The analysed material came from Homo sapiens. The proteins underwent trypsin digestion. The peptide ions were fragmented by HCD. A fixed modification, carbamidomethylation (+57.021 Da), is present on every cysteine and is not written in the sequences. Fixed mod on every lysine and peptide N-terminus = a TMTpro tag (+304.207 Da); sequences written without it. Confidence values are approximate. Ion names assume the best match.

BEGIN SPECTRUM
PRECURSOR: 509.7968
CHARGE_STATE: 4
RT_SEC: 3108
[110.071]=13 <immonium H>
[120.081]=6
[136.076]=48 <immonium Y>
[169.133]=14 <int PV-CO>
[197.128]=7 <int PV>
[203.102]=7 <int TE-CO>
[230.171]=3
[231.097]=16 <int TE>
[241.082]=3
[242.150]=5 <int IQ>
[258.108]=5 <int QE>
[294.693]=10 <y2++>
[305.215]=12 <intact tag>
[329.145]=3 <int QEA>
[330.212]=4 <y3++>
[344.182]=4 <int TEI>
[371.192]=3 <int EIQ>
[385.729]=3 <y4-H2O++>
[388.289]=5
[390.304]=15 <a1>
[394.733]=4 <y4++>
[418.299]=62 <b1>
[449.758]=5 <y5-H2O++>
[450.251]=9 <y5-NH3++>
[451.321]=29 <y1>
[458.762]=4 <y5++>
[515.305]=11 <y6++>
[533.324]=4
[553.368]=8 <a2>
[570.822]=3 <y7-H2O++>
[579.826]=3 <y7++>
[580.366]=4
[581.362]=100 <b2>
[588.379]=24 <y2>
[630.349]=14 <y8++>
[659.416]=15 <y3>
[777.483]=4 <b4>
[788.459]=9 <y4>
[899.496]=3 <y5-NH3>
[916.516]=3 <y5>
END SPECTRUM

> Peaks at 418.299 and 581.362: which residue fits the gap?
The peaks are 163.063 apart, matching tyrosine (Y) with residue mass 163.063.

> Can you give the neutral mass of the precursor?
The calculation (m/z − 1.00728) × 4 returns 2035.158 Da.

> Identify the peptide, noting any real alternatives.
IYPVTEIQEAHK
Match confidence: confident
Alternatives: none close

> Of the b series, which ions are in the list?
b1, b2 and b4.

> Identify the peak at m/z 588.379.
m/z 588.379 is due to y2, that is, the last 2 residues (HK), charge 1+.

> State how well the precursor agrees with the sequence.
The calculated value is m/z 509.7973, and the resulting error is -0.9 ppm.

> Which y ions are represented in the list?
y1, y2, y3, y4, y5, y6, y7 and y8.